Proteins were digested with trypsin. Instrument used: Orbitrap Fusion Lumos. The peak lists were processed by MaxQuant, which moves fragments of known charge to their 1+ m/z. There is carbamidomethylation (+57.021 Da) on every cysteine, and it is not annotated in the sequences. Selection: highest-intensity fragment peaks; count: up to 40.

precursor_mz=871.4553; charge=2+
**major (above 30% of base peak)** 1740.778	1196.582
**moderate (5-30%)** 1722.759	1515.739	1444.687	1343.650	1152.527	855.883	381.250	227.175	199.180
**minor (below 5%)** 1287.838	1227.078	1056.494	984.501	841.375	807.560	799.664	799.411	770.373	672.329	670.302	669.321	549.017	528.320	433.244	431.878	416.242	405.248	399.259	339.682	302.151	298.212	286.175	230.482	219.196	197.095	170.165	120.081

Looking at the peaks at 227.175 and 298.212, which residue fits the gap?
The gap amounts to 71.037; the matching residue is alanine (A) at residue mass 71.037.

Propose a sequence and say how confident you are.
* LIATFPDTLTYSAYR[Label:13C(6)15N(4)]	high

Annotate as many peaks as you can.
y5 (669.32) | y6 +T (770.37) | y8 +TL (984.50) | y10 +PD (1196.58) | y11 +F (1343.65) | y11^2 (672.33) | y12 +T (1444.69) | y13 +A (1515.74) | b2 +LI (227.18) | b3 +A (298.21) | b4 +T (399.26) | b4-18 (381.25) | b5-18 (528.32) | a2 (199.18) | int. IAT (286.18) | int. IATF (433.24) | F immonium (120.08)

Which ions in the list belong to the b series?
b2, b3 and b4.

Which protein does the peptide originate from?
Integrin alpha-6 (ITGA6, P23229), residues 739 to 753.